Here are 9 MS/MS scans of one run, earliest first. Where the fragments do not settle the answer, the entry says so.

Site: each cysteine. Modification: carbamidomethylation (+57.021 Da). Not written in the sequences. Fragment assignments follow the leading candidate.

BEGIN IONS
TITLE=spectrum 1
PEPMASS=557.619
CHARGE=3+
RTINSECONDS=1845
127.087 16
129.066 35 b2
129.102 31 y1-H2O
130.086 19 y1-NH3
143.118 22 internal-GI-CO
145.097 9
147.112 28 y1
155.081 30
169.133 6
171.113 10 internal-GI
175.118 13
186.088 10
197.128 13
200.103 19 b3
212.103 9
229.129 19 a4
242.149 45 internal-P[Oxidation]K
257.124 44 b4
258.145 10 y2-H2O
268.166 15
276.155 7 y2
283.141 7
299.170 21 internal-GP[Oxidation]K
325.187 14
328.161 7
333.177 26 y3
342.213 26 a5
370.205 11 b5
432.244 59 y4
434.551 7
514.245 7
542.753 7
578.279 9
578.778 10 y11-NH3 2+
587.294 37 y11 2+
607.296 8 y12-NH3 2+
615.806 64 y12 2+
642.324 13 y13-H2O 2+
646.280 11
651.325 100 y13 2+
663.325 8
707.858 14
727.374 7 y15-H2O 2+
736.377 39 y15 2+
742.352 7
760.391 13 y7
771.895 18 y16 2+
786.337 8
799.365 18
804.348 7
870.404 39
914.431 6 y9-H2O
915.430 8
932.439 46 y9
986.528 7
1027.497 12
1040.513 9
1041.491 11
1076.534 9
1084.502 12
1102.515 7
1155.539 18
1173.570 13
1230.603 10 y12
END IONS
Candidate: GAAGIAGP[Oxidation]KGDRGDVGEK (confidence 0.65) or another sequence or form (confidence 0.35)

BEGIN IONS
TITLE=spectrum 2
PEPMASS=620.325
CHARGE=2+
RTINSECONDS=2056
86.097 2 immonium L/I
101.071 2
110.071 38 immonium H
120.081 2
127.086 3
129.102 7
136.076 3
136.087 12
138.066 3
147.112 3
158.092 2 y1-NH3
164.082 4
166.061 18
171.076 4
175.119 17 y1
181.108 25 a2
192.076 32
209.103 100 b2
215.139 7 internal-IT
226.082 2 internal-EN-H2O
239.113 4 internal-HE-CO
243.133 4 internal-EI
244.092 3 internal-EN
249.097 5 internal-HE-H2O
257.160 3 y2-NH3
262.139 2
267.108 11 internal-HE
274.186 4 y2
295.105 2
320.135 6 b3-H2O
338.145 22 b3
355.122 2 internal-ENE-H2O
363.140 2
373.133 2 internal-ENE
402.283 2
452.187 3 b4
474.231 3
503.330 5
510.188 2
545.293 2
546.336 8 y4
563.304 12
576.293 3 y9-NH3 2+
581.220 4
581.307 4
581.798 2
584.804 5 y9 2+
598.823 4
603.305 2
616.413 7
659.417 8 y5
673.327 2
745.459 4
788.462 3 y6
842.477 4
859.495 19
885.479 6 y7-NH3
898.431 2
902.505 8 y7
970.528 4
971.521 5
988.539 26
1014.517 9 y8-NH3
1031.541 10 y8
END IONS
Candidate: AHENEITK[Carbamyl]VR (confidence 0.65) or another sequence or form (confidence 0.35)

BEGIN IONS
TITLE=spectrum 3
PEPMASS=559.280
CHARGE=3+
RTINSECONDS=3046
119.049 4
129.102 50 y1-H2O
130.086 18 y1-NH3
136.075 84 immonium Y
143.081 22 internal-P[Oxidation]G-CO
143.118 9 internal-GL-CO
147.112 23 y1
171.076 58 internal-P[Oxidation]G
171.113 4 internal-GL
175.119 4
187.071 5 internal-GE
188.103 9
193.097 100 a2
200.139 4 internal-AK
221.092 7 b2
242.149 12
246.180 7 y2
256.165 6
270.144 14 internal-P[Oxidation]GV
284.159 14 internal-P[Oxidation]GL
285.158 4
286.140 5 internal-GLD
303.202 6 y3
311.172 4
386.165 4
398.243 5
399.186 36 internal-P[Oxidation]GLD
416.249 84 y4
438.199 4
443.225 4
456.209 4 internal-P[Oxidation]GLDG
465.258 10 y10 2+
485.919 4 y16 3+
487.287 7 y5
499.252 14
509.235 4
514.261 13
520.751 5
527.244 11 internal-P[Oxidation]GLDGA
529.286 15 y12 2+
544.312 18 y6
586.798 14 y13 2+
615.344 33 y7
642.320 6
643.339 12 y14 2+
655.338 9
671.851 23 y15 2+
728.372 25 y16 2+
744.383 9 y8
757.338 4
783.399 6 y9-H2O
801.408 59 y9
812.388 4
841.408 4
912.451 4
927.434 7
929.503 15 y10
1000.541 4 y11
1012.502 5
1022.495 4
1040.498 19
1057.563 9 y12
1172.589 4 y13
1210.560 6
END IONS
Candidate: GYP[Oxidation]GLDGAKGEAGAP[Oxidation]GVK (confidence 0.90)
Modifications: oxidation on P3 and oxidation on P15 | Elemental formula: C72H114N20O26 | Theoretical neutral mass: 1674.8213 Da

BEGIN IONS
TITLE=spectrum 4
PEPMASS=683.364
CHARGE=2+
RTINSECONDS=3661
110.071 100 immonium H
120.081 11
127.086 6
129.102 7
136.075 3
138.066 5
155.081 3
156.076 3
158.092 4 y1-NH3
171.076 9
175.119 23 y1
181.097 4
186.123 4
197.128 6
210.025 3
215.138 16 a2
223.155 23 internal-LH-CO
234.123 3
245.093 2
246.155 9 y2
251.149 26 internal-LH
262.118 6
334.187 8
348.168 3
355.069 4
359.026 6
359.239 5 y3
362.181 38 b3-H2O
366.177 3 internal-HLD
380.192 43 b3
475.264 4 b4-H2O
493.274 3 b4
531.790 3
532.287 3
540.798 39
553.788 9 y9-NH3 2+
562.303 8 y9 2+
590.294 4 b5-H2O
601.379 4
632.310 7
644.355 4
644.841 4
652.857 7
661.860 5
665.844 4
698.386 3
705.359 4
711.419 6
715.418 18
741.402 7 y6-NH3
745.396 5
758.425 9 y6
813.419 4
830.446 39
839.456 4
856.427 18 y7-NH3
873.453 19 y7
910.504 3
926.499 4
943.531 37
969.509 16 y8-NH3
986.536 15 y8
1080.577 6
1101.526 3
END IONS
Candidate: ELHLDNNK[Carbamyl]LAR (confidence 0.75) or another sequence or form (confidence 0.25)

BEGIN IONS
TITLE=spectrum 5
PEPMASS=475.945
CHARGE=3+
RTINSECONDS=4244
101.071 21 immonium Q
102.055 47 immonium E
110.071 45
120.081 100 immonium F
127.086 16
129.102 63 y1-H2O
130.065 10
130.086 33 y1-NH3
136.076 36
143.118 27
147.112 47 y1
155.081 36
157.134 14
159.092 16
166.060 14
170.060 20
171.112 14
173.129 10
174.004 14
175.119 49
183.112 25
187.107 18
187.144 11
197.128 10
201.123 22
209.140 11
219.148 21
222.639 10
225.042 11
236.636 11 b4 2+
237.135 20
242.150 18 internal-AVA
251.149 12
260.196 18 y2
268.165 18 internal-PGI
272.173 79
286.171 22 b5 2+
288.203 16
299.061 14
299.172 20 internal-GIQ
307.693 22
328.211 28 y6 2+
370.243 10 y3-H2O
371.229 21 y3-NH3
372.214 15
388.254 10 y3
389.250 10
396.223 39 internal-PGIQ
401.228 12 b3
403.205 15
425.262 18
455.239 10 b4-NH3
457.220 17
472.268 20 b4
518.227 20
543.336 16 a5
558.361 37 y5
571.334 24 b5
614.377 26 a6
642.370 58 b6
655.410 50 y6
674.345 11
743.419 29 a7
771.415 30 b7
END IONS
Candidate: PFRAVAEPGIQLK (confidence 0.99)
Modifications: none | Elemental formula: C66H108N18O17 | Theoretical neutral mass: 1424.8140 Da

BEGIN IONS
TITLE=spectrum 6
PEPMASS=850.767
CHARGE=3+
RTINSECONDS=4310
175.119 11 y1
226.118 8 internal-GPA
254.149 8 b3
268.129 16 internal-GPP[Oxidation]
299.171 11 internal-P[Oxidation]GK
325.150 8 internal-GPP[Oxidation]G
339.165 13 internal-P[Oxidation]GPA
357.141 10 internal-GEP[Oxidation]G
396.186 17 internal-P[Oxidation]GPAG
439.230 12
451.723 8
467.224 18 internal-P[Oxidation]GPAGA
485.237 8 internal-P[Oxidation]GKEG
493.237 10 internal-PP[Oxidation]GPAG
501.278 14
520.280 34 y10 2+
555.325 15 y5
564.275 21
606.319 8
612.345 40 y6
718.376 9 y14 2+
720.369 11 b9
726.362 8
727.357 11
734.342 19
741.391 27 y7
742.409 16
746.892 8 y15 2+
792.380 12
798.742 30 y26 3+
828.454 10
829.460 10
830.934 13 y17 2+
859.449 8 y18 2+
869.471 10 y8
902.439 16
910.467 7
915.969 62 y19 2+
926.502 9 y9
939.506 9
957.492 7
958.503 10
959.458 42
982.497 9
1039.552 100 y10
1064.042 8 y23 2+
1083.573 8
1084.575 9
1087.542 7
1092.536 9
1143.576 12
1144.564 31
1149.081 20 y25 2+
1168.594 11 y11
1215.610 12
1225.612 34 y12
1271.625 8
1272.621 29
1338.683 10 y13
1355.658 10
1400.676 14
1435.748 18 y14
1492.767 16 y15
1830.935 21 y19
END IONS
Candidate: VGPP[Oxidation]GPAGAP[Oxidation]GPAGPLGEP[Oxidation]GKEGPP[Oxidation]GLR (confidence 0.70) or another sequence or form (confidence 0.30)

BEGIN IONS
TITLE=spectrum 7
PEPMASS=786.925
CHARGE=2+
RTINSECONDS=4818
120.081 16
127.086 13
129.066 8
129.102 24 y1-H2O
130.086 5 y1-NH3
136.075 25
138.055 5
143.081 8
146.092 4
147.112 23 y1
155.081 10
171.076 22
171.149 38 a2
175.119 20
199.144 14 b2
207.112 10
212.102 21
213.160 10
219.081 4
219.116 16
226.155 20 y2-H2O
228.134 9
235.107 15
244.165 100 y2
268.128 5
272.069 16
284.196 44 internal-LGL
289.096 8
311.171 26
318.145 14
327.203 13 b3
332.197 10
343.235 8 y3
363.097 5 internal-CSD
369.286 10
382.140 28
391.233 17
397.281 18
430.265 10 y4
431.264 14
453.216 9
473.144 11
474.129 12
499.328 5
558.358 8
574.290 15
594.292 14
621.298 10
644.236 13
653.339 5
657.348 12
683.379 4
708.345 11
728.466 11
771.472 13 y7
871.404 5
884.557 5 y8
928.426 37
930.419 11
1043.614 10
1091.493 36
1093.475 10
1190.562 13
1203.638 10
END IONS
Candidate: VVQCSDLGLK[Carbamyl]SVPK (confidence 0.75) or another sequence or form (confidence 0.25)

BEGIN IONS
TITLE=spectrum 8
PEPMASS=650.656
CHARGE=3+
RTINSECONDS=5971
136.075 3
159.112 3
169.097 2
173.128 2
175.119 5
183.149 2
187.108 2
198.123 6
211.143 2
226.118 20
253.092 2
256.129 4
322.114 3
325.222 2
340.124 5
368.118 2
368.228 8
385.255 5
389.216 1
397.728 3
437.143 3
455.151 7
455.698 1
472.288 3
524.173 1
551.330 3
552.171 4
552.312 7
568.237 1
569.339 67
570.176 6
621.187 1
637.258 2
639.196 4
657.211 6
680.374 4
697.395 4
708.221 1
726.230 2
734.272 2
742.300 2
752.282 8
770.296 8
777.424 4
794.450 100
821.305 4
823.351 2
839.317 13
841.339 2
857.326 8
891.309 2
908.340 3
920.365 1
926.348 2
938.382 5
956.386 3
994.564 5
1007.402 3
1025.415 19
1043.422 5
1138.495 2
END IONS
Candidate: no reliable match

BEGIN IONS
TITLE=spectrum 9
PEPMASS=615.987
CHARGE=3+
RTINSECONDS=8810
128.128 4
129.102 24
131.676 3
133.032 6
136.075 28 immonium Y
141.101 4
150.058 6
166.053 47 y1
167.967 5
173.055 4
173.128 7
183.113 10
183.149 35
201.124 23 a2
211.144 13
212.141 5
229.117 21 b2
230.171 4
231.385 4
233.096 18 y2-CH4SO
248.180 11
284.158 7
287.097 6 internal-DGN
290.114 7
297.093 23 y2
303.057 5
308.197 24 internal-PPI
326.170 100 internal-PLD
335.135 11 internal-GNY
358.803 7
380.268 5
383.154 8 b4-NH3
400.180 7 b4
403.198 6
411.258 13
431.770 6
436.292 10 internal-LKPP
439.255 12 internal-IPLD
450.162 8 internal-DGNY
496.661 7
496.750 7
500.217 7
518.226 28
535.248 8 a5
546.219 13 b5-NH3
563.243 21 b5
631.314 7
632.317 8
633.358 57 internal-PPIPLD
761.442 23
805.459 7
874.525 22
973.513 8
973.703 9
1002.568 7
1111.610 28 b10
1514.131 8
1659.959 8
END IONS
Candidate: LDGNYLKPPIPLDLMM[Oxidation] (confidence 0.75) or LDGNYLKPPIPLDLM[Oxidation]M (confidence 0.15)
Positional isomers that this scan does not fully resolve.

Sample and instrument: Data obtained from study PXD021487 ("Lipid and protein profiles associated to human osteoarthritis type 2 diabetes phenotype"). This sample is of Homo sapiens origin. Cartilage proteins digested with trypsin; peptides trapped and separated on a PepMap C18 nano column (180 min acetonitrile gradient), Q Exactive positive mode DDA top-10; label-free quantification in Proteome Discoverer 2.2. The sample: material: cartilage tissue; clinical group: osteoarthritis; extract: tryptic peptide digest. Protease: trypsin. Acquisition: HCD on Q Exactive.